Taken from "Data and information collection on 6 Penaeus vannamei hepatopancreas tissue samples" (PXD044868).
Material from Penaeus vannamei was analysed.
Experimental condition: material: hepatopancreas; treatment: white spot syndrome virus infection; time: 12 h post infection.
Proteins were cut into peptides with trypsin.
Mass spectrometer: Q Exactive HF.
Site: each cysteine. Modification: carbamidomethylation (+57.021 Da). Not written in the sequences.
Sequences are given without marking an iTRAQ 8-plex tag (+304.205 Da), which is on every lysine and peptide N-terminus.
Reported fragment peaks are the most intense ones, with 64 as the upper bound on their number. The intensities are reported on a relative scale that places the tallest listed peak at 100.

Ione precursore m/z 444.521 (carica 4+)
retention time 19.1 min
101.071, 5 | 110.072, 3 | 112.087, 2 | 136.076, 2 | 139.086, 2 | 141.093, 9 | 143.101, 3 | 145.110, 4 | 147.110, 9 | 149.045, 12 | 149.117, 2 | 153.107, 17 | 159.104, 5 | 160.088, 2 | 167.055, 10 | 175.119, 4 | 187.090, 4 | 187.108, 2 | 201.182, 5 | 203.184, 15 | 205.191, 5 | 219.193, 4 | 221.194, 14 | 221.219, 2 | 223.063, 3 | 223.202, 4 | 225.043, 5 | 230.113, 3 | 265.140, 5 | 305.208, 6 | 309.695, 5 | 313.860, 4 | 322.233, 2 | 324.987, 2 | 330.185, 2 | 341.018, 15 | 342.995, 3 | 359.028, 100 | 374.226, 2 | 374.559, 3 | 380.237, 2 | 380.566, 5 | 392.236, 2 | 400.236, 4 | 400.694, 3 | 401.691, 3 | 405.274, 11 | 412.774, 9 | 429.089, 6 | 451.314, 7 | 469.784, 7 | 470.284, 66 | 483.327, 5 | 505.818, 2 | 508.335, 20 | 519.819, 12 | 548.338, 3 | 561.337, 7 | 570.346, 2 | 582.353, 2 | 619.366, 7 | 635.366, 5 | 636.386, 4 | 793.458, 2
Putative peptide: SKDVTQGK
Assignment confidence: fairly high, 90%
Calculated mass: 1774.0717 Da; Protein match: C-type lectin (B2KNK9); Protein positions: 78-85; Neutral mass: 1774.055 Da; Order not shown by the fragments: none
Explained peaks: {"470.284": "b3^2", "508.335": "y2", "519.819": "b4^2", "412.774": "b2^2", "619.366": "y3-17", "561.337": "b5-18^2", "451.314": "y1", "305.208": "tag ion", "101.071": "immonium Q", "636.386": "y3", "570.346": "b5^2", "392.236": "b1"}